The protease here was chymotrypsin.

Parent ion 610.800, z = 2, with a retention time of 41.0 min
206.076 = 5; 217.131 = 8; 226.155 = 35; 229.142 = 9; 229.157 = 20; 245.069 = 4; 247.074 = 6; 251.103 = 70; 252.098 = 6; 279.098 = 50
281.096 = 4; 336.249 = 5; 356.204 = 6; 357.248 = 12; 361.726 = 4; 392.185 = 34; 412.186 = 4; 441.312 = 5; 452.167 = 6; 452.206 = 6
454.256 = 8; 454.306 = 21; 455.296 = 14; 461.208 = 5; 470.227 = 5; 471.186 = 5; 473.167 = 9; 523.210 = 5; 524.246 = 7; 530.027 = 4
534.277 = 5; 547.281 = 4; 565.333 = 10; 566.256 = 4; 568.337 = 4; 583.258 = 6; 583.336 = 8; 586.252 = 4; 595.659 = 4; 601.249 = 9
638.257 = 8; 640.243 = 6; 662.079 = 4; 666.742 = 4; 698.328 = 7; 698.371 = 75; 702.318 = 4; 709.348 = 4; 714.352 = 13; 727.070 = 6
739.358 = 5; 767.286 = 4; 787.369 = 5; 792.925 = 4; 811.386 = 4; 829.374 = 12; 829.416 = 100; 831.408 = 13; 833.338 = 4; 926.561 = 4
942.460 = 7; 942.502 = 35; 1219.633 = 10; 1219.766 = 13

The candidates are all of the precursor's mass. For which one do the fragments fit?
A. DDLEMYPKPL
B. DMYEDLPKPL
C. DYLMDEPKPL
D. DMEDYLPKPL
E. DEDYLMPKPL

Answer: C (DYLMDEPKPL). b and y ions matched: 4 for A, 5 for B, 11 for C, 5 for D and 4 for E.

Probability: 99%
Peak identities: 829.416 is y7, 698.371 is y6, 251.103 is a2, 279.098 is b2, 942.502 is y8, 226.155 is int. PK, 392.185 is b3, 454.306 is y4, 229.157 is y2, 357.248 is y3, 565.333 is y5-H2O, 638.257 is b5, 583.336 is y5, 247.074 is int. MD, 470.227 is int. DEPK, 767.286 is b6, 811.386 is y7-H2O